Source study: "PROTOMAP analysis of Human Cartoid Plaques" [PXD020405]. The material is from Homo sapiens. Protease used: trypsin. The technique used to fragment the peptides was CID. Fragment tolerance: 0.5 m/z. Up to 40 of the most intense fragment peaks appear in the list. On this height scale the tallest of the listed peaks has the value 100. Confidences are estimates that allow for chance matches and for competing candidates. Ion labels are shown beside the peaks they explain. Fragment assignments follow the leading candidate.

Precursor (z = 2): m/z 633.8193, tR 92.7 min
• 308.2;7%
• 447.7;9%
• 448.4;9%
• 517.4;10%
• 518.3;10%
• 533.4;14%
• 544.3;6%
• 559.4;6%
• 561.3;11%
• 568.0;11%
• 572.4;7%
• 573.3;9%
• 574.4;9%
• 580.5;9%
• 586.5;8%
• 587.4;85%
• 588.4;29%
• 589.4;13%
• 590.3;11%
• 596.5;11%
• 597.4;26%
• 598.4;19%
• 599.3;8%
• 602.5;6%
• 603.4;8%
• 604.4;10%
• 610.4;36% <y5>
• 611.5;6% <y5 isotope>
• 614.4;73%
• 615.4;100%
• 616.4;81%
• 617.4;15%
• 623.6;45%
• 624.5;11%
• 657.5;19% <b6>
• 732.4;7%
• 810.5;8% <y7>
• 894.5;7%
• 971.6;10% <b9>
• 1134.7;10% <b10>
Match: QSQITVSNIYN, highly likely, 90%
Modifications: none
Elemental formula: C54H87N15O20
Theoretical neutral mass: 1265.6252 Da
Error: -0.9 ppm
Intensity explained: 11%
Bonds covered: 4 of 10
Observed mass: 1265.624 Da
Residues the ladder does not order: Q1-I4, T5-V6, S7-I9